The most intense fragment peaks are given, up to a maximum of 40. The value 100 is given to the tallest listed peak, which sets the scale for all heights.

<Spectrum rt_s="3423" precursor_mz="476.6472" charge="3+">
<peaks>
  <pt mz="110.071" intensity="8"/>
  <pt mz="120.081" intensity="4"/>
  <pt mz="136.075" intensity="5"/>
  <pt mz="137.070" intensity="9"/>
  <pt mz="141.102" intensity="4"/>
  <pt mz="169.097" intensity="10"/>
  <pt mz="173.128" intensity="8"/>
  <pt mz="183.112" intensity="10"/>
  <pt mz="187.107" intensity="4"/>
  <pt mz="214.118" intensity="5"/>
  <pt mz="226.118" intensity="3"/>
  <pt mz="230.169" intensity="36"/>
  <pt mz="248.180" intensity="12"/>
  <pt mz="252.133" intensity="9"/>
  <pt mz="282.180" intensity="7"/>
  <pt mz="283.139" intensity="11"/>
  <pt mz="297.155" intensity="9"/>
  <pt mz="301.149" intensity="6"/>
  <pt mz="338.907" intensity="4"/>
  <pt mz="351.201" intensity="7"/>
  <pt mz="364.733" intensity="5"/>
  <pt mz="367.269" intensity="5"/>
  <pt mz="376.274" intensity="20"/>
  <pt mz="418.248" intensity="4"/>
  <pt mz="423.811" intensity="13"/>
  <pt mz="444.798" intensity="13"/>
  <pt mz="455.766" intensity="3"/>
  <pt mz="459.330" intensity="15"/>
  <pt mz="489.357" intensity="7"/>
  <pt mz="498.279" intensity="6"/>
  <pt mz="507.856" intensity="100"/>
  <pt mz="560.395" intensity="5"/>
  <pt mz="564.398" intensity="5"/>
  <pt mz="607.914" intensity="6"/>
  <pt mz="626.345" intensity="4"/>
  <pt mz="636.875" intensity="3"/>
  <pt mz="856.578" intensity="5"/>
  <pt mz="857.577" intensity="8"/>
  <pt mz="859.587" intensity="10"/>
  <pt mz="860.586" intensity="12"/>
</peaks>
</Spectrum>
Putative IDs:
  GGVSLPALK[TMT6plex]K[TMT6plex] (near certain)
Precursor mass error: -5.6 ppm; Intensity explained: 59%; Backbone bonds with an ion: 7 of 9; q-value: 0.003; Precursor neutral mass: 1426.920 Da
Annotation:
- y1, 376.274
- y2^2+, 367.269
- y3^2+, 423.811
- y4^2+, 459.330
- y5^2+, 507.856
- y6^2+, 564.398
- y7^2+, 607.914
- b3, 214.118
- b4, 301.149
- b4-H2O, 283.139
- internal PA-CO, 141.102
- internal PA, 169.097
- internal VS, 187.107
- internal LPA, 282.180
- cleaved tag, 230.169

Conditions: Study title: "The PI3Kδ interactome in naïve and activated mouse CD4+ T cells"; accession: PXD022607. Sample organism: Mus musculus. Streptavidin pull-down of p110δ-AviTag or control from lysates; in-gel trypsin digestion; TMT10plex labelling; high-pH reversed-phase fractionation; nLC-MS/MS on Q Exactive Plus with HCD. Conditions of this sample: material: CD4+ T cell blasts; extract: streptavidin affinity purification; mixed: p110δ-AviTag vs control pull-down, unstimulated vs TCR-stimulated. The peptides come from proteins digested with trypsin. Fragment spectra were generated by HCD and measured on Q Exactive Plus.